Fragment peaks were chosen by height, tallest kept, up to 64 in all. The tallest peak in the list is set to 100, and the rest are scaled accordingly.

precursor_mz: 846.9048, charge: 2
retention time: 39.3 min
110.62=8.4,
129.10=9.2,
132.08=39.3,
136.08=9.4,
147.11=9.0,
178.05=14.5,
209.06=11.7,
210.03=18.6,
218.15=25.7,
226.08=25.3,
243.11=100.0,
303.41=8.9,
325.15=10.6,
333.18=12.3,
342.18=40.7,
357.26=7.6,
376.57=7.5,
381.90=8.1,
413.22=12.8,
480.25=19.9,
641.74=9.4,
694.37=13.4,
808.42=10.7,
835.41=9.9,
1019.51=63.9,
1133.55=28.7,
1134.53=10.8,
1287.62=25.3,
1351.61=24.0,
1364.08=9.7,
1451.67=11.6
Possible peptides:
  NQVAM[Oxidation]NPNNTIFDAK - 0.98
Calculated mass: 1691.7937 Da
Mass error: +0.8 ppm
Intensity explained: 70%
Bond coverage: 11 of 14
Interpreted peaks:
| m/z | ion |
|---|---|
| 147.11 | y1 |
| 218.15 | y2 |
| 333.18 | y3 |
| 480.25 | y4 |
| 694.37 | y6 |
| 808.42 | y7 |
| 1019.51 | y9 |
| 1133.55 | y10 |
| 1351.61 | y12 |
| 243.11 | b2 |
| 342.18 | b3 |
| 413.22 | b4 |
| 129.10 | y1-H2O |
| 1287.62 | y12-CH4SO |
| 226.08 | b2-NH3 |
| 325.15 | b3-NH3 |

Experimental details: Proteolysis: trypsin. For these measurements the instrument was Q Exactive and fragmentation was done by HCD.